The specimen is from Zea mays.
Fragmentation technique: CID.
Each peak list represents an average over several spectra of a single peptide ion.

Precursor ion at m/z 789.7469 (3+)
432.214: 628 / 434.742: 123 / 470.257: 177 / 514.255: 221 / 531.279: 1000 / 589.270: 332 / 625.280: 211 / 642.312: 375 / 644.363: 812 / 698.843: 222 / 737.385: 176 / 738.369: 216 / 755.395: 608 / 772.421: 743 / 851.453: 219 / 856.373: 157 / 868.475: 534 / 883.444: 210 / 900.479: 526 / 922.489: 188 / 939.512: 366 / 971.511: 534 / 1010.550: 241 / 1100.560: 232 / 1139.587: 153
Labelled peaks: 432.214: y4, 514.255: b5, 531.279: y5, 625.280: b6-NH3, 642.312: b6, 644.363: y6, 737.385: b7-H2O, 738.369: b7-NH3, 755.395: b7, 772.421: y7, 851.453: b8-NH3, 868.475: b8, 883.444: y8-NH3, 900.479: y8, 922.489: b9-NH3, 939.512: b9, 971.511: y9, 1010.550: b10, 1100.560: y10, 1139.587: b11
Hits: {"QSGIQQLLAAEQEAQQIVN[+0.9840]AAR": 0.99}
Modifications: deamidation on N19; Calculated monoisotopic mass: 2366.2190 Da; Intensity explained: 89%; Cleavages seen: 14 of 21; Stretches of unproven order: Q1-Q5, N19-R22